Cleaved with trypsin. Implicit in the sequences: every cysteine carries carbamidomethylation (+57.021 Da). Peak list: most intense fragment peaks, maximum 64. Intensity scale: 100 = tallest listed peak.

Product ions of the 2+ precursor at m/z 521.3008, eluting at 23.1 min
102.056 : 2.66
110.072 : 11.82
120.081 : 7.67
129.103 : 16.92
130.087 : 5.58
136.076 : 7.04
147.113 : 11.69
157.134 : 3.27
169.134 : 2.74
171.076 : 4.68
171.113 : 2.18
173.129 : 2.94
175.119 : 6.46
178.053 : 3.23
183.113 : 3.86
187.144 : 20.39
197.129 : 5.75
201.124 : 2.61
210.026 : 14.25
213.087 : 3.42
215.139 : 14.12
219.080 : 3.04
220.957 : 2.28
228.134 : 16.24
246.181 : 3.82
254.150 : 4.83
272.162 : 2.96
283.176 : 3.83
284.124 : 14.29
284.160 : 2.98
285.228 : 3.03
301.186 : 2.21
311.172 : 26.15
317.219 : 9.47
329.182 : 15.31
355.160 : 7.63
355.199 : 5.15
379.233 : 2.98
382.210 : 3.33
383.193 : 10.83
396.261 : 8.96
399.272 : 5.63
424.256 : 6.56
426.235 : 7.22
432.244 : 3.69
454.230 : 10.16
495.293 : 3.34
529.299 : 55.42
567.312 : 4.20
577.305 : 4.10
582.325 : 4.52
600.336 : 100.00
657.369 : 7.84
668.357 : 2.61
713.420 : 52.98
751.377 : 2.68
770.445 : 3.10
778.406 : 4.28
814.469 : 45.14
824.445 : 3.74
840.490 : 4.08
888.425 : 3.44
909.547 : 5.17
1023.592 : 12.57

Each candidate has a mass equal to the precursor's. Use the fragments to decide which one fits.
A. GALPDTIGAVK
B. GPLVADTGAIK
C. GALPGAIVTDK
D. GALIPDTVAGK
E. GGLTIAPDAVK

Select E (GGLTIAPDAVK). b and y ions with a match: 5 for A, 1 for B, 1 for C, 3 for D and 10 for E.

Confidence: confident
Marked peaks: 129.103 is y1-H2O, 130.087 is y1-NH3, 147.113 is y1, 171.113 is GL internal, 187.144 is LT-CO internal, 197.129 is LT-H2O internal, 213.087 is PD internal, 215.139 is LT internal, 228.134 is b3, 246.181 is y2, 254.150 is GLT-H2O internal, 272.162 is GLT internal, 284.124 is APD internal, 301.186 is a4, 311.172 is b4-H2O, 317.219 is y3, 329.182 is b4, 355.160 is APDA internal, 383.193 is PDAV internal, 424.256 is b5-H2O, 432.244 is y4, 495.293 is b6-H2O, 529.299 is y5, 582.325 is y6-H2O, 600.336 is y6, 713.420 is y7, 778.406 is b9-H2O, 814.469 is y8, 909.547 is y9-H2O